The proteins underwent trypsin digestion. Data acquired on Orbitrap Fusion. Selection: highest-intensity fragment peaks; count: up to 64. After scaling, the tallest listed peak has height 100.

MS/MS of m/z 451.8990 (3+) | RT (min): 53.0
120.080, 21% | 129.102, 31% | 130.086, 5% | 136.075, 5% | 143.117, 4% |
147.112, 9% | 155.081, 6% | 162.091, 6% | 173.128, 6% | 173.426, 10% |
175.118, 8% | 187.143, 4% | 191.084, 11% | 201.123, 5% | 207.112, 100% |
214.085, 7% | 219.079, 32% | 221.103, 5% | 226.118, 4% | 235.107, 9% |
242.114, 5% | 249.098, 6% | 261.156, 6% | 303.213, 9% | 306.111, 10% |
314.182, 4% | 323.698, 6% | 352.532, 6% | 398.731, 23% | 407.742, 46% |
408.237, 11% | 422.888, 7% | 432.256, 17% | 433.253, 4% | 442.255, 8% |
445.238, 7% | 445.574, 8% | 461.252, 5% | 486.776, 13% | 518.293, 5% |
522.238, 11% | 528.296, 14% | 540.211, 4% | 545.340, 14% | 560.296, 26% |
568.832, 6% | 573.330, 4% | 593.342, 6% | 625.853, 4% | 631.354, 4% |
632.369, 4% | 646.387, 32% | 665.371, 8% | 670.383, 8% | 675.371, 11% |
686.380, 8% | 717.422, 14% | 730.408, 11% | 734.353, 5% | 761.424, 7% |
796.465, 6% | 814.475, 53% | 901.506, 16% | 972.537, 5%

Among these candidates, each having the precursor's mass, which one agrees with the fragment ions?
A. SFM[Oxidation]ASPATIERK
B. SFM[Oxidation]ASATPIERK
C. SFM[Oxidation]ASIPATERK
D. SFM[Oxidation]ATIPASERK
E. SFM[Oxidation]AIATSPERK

A, that is, SFM[Oxidation]ASPATIERK. Number of matched b and y ions: 15 for A, 12 for B, 11 for C, 8 for D and 8 for E.

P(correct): 0.99
Annotation: y1 +K = 147.112, y2 +R = 303.213, y3 +E = 432.256, y4 +I = 545.340, y5 +T = 646.387, y5(2+) = 323.698, y6 +A = 717.422, y7 +P = 814.475, y7(2+) = 407.742, y8 +S = 901.506, y9 +A = 972.537, y9(2+) = 486.776, y10(2+) +M[Oxidation] = 560.296, y11(3+) +F = 422.888, b2 +SF = 235.107, b5 +M[Oxidation]AS = 540.211, y1-H2O = 129.102, y1-NH3 = 130.086, y7-H2O = 796.465, y8-H2O(2+) = 442.255, y10-CH4SO(2+) = 528.296, a2 = 207.112, int M[Oxidation]A-CO = 191.084, int M[Oxidation]A = 219.079, int M[Oxidation]AS = 306.111, immonium F = 120.080